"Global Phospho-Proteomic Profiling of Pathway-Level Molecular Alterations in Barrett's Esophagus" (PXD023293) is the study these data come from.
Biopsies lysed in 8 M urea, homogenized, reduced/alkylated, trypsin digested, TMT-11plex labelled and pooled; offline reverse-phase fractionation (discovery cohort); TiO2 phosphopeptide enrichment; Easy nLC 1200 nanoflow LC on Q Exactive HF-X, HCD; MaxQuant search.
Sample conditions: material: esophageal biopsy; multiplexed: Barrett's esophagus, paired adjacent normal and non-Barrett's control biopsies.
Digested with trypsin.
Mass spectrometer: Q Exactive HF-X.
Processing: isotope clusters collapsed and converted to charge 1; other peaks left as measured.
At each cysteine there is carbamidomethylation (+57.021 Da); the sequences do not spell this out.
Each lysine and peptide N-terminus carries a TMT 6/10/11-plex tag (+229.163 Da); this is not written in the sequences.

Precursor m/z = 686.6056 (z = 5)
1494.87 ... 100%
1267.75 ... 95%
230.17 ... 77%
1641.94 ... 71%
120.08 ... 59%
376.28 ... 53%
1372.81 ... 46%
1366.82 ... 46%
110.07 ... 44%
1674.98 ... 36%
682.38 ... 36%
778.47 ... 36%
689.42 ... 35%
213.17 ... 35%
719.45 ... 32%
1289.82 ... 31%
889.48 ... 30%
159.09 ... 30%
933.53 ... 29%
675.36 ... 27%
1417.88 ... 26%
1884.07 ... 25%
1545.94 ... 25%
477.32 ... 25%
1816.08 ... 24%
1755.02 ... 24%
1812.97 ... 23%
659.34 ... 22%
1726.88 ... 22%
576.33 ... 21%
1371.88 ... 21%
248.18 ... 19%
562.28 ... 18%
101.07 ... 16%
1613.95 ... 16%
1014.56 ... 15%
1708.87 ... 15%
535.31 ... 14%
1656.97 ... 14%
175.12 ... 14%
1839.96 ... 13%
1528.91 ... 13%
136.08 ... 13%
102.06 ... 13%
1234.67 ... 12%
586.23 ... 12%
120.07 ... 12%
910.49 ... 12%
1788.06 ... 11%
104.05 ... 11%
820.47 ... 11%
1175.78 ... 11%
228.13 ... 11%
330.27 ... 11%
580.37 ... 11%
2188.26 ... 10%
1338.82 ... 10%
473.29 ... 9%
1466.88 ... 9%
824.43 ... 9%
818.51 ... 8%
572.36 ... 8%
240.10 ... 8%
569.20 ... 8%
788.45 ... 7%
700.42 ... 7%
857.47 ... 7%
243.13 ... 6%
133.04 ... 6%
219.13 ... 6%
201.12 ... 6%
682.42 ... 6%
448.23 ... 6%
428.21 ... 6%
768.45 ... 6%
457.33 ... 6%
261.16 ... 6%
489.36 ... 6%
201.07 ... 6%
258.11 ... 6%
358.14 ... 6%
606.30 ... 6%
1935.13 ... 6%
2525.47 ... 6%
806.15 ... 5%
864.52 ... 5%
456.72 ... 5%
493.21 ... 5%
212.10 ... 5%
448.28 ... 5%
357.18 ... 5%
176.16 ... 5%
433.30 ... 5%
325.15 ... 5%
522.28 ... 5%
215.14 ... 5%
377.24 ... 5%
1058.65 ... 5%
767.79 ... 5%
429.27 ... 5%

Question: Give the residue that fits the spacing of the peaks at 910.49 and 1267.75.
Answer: Difference 357.26, in line with lysine (K) with a TMT 6/10/11-plex tag (residue mass 357.26).

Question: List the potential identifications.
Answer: FASFIDKVQFLEQQNKVLETK
Match probability: 99%

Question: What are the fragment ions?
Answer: 376.28: y1, 477.32: y2, 719.45: y4, 818.51: y5, 1175.78: y6, 1289.82: y7, 1417.88: y8, 1545.94: y9, 1674.98: y10, 1788.06: y11, 1935.13: y12, 377.24: b1, 448.28: b2, 535.31: b3, 682.38: b4, 910.49: b6, 1267.75: b7, 1366.82: b8, 1494.87: b9, 1641.94: b10, 1755.02: b11, 1884.07: b12, 1528.91: y9-NH3, 1656.97: y10-H2O, 933.53: b12-H2O^2+, 1338.82: a8, 1466.88: a9, 1613.95: a10, 215.14: int LE-CO, 228.13: int VQ, 240.10: int EQ-H2O, 243.13: int LE, 258.11: int EQ, 261.16: int FI, 457.33: int KV, 473.29: int DK, 572.36: int DKV, 700.42: int DKVQ, 101.07: immonium Q, 102.06: immonium E, 120.08: immonium F, 230.17: cleaved tag

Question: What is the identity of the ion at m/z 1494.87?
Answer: What appears at m/z 1494.87 is b9, namely the first 9 residues (FASFIDKVQ), charge 1+.

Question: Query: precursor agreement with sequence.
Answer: Theory gives m/z 686.6051; the error is then +0.7 ppm.